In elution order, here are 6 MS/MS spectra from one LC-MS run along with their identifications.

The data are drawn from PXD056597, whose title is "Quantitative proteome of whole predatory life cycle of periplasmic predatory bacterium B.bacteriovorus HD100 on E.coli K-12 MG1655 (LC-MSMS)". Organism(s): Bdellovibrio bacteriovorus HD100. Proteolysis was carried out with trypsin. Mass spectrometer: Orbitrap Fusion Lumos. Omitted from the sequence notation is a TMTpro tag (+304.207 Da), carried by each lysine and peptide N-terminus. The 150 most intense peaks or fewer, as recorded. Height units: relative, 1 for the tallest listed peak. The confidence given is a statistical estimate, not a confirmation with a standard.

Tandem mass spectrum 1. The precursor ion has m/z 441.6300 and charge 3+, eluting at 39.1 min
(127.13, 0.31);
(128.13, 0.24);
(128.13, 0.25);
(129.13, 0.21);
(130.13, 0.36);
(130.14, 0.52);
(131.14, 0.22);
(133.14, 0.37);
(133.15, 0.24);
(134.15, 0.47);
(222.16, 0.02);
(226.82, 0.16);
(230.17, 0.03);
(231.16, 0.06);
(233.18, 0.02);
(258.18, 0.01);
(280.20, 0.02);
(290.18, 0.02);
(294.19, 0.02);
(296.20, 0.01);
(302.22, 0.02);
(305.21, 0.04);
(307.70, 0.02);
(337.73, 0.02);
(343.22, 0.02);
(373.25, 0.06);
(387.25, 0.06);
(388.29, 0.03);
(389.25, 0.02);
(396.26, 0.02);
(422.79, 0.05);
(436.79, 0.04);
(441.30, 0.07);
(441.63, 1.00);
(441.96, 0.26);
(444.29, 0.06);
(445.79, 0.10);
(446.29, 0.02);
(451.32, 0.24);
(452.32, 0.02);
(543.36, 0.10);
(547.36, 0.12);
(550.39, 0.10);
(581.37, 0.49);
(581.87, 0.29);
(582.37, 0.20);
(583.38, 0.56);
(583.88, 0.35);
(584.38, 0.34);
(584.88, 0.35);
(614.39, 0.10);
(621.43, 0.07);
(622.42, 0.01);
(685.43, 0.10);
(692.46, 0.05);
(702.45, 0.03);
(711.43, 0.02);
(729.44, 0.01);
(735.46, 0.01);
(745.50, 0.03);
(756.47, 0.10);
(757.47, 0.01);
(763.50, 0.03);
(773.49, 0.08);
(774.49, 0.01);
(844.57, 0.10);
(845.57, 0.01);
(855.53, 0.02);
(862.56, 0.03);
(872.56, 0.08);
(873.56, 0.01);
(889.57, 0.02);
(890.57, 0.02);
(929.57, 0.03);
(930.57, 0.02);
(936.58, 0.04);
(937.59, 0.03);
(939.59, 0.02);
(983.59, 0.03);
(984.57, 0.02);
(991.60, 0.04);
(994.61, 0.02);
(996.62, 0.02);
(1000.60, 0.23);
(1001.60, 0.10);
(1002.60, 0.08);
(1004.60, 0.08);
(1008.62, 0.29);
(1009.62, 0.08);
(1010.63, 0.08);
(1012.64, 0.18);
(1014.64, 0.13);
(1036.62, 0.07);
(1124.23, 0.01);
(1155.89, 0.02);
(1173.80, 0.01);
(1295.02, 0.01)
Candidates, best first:
* RVAAAVK (prob. 99%)
Marked peaks: 451.32 y1, 550.39 y2, 621.43 y3, 692.46 y4, 763.50 y5, 862.56 y6, 231.16 b1 2+, 702.45 b4, 773.49 b5, 387.25 b5 2+, 872.56 b6, 436.79 b6 2+, 543.36 b2-NH3, 614.39 b3-NH3, 307.70 b3-NH3 2+, 685.43 b4-NH3, 343.22 b4-NH3 2+, 756.47 b5-NH3, 855.53 b6-NH3, 745.50 a5, 844.57 a6, 441.63 p 3+, 305.21 tag ion, 127.13 reporter, 128.13 reporter, 128.13 reporter, 129.13 reporter, 130.13 reporter, 130.14 reporter, 131.14 reporter, 133.14 reporter, 133.15 reporter, 134.15 reporter, 441.96 p 3+ M+1, 452.32 y1 M+1, 757.47 b5-NH3 M+1, 774.49 b5 M+1, 845.57 a6 M+1, 873.56 b6 M+1

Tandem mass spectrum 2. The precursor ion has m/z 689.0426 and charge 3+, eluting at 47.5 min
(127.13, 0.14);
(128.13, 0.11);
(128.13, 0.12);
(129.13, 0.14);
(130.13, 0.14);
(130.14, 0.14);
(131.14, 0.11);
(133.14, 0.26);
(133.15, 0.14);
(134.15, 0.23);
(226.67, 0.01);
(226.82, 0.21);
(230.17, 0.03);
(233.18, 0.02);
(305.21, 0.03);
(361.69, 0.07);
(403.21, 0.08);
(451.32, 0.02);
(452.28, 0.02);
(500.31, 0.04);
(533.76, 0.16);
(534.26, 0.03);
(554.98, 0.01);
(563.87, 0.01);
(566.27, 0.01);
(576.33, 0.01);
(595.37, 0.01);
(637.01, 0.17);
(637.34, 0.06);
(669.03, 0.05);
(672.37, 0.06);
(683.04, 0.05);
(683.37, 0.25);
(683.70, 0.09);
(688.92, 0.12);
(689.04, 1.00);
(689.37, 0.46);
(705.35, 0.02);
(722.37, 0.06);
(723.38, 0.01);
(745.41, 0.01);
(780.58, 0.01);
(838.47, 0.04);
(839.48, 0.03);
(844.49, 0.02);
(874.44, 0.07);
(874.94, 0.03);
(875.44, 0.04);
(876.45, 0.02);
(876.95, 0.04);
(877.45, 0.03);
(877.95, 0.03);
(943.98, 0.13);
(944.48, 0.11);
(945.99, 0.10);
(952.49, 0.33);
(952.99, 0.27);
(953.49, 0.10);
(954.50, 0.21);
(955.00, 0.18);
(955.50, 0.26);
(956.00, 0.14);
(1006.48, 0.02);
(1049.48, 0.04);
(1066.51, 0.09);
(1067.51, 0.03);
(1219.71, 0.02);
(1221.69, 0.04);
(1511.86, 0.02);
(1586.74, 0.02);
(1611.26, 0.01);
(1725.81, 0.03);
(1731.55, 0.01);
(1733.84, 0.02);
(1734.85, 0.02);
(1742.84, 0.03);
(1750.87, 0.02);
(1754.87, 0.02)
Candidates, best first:
* FKDSGAEYRPMR (prob. 90%)
Marked peaks: 403.21 y3, 722.37 y5, 361.69 y5 2+, 1066.51 y9, 533.76 y9 2+, 452.28 b1, 500.31 b3 2+, 672.37 b7 2+, 705.35 y5-NH3, 1049.48 y9-NH3, 683.04 p-H2O 3+, 683.37 p-NH3 3+, 689.04 p 3+, 305.21 tag ion, 127.13 reporter, 128.13 reporter, 128.13 reporter, 129.13 reporter, 130.13 reporter, 130.14 reporter, 131.14 reporter, 133.14 reporter, 133.15 reporter, 134.15 reporter, 534.26 y9 2+ M+1, 683.70 p-NH3 3+ M+1, 689.37 p 3+ M+1, 723.38 y5 M+1, 1067.51 y9 M+1

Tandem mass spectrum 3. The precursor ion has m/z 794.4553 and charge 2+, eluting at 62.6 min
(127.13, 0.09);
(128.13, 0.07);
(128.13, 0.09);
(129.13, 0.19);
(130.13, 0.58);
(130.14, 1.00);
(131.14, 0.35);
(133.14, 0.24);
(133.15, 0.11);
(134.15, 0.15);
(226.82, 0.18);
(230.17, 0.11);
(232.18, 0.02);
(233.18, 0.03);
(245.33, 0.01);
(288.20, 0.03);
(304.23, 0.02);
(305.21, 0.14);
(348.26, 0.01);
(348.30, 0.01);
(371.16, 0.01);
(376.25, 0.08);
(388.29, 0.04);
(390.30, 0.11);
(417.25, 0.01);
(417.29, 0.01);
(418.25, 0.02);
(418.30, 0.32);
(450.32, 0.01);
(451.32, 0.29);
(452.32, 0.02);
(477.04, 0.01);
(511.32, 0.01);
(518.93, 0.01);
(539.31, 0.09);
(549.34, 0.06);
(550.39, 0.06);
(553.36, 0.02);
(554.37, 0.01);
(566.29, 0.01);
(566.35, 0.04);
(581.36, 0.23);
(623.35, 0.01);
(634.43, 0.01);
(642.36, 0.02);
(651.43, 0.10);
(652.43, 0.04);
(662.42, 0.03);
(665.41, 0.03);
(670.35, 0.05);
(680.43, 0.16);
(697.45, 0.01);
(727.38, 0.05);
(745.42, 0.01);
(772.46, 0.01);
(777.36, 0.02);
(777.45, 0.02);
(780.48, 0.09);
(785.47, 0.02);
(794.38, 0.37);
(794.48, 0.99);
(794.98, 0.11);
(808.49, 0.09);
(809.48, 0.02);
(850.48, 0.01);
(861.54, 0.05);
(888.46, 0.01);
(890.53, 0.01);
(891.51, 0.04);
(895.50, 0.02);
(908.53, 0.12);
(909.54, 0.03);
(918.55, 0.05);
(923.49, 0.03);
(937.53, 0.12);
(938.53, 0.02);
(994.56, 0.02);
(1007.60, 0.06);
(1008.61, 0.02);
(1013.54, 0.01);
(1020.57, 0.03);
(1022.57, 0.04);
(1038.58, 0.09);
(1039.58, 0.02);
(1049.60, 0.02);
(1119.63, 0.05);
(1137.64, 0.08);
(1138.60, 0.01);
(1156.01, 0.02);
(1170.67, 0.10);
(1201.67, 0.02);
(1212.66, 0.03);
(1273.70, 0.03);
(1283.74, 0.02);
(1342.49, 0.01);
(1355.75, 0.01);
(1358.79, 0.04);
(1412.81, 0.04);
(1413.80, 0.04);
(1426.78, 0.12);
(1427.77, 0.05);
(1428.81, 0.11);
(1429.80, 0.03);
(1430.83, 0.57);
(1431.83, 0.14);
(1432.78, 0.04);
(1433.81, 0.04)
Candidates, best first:
* AYMGPVVDK (prob. 99%)
Marked peaks: 451.32 y1, 566.35 y2, 665.41 y3, 861.54 y5, 918.55 y6, 1049.60 y7, 1212.66 y8, 376.25 b1, 539.31 b2, 670.35 b3, 727.38 b4, 923.49 b6, 1022.57 b7, 348.26 a1, 511.32 a2, 642.36 a3, 895.50 a6, 305.21 tag ion, 127.13 reporter, 128.13 reporter, 128.13 reporter, 129.13 reporter, 130.13 reporter, 130.14 reporter, 131.14 reporter, 133.14 reporter, 133.15 reporter, 134.15 reporter, 452.32 y1 M+1
Likely co-fragmented peptide: LYVQETVK (2+, m/z 794.48): 550.39 y2, 581.36 b2, 651.43 y3, 680.43 b3, 780.48 y4, 808.49 b4, 908.53 y5, 937.53 b5, 1007.60 y6, 1038.58 b6, 1170.67 y7

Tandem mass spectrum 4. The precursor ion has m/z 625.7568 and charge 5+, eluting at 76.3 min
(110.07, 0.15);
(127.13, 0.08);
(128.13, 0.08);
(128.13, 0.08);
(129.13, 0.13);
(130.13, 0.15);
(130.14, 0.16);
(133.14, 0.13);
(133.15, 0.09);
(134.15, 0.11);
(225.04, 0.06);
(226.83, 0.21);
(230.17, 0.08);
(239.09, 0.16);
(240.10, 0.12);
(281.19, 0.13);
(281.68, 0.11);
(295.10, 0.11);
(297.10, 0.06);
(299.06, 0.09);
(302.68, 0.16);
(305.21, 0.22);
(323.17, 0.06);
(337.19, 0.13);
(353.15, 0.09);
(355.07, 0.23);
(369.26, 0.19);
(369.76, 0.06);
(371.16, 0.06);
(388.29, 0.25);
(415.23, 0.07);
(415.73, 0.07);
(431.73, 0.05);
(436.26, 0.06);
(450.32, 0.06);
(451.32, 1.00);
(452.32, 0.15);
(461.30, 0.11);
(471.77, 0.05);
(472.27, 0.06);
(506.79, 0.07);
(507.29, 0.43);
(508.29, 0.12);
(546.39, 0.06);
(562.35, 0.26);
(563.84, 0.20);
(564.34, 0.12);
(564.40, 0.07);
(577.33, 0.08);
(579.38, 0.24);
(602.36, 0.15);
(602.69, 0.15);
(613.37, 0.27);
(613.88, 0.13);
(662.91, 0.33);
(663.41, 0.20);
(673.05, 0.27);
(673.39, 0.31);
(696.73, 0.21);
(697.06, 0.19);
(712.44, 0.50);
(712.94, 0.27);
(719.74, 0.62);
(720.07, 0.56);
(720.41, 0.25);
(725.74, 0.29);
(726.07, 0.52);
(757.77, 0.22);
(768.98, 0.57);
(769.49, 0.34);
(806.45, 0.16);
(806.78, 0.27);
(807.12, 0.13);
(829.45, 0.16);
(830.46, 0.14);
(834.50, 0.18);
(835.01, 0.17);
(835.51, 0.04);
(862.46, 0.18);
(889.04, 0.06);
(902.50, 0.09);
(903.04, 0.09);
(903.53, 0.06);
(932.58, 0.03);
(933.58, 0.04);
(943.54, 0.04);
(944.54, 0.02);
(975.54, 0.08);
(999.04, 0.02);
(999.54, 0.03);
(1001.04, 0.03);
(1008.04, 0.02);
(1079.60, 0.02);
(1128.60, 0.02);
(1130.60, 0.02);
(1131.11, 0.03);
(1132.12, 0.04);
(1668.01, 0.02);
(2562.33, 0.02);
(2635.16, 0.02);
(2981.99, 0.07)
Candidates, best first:
* KPYEVVVLMHPDASLEEQK (prob. 99%)
Marked peaks: 451.32 y1, 579.38 y2, 369.26 b1 2+, 563.84 b4 2+, 613.37 b5 2+, 662.91 b6 2+, 712.44 b7 2+, 768.98 b8 2+, 1668.01 b9, 834.50 b9 2+, 903.04 b10 2+, 602.36 b10 3+, 673.05 b12 3+, 696.73 b13 3+, 725.74 b14 3+, 806.45 b16 3+, 562.35 y2-NH3, 281.68 y2-NH3 2+, 371.16 int(PDAS), 110.07 immonium H, 305.21 tag ion, 127.13 reporter, 128.13 reporter, 128.13 reporter, 129.13 reporter, 130.13 reporter, 130.14 reporter, 133.14 reporter, 133.15 reporter, 134.15 reporter, 369.76 b1 2+ M+1, 452.32 y1 M+1, 564.34 b4 2+ M+1, 602.69 b10 3+ M+1, 613.88 b5 2+ M+1, 663.41 b6 2+ M+1, 673.39 b12 3+ M+1, 697.06 b13 3+ M+1, 712.94 b7 2+ M+1, 726.07 b14 3+ M+1, 769.49 b8 2+ M+1, 806.78 b16 3+ M+1, 807.12 b16 3+ M+2, 835.01 b9 2+ M+1, 835.51 b9 2+ M+2, 903.53 b10 2+ M+1
Likely co-fragmented peptide: GASGIDGLLSTAAGVQR (3+, m/z 626.35): 577.33 b4, 862.46 b7, 902.50 y9, 975.54 b8

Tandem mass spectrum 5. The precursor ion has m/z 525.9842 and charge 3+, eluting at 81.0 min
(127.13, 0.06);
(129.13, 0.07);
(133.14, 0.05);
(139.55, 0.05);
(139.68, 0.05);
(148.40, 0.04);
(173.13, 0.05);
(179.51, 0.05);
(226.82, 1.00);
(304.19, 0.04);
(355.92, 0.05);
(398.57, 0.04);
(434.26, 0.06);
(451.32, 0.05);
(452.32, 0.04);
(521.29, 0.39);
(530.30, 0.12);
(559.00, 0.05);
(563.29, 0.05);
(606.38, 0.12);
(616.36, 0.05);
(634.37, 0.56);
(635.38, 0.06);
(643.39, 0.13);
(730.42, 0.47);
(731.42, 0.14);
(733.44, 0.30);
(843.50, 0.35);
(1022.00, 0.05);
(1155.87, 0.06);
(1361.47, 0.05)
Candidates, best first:
* ESIVISLQNLR (prob. 99%)
Marked peaks: 530.30 y4, 643.39 y5, 730.42 y6, 843.50 y7, 434.26 b1, 521.29 b2, 634.37 b3, 733.44 b4, 616.36 b3-H2O, 606.38 a3, 127.13 reporter, 129.13 reporter, 133.14 reporter, 635.38 b3 M+1, 731.42 y6 M+1

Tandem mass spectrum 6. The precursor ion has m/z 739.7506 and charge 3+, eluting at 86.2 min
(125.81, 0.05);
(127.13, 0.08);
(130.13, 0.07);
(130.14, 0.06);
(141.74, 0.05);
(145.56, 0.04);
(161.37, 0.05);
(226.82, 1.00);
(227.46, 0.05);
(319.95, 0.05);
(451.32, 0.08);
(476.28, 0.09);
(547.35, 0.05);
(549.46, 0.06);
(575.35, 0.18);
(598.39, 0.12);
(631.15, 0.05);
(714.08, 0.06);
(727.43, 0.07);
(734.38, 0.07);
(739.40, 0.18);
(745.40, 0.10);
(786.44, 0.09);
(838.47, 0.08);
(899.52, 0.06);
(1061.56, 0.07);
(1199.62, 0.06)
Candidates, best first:
* NGVPNLYLSDLEFK (prob. 99%)
Marked peaks: 451.32 y1, 598.39 y2, 727.43 y3, 476.28 b2, 575.35 b3, 786.44 b5, 899.52 b6, 547.35 a3, 127.13 reporter, 130.13 reporter, 130.14 reporter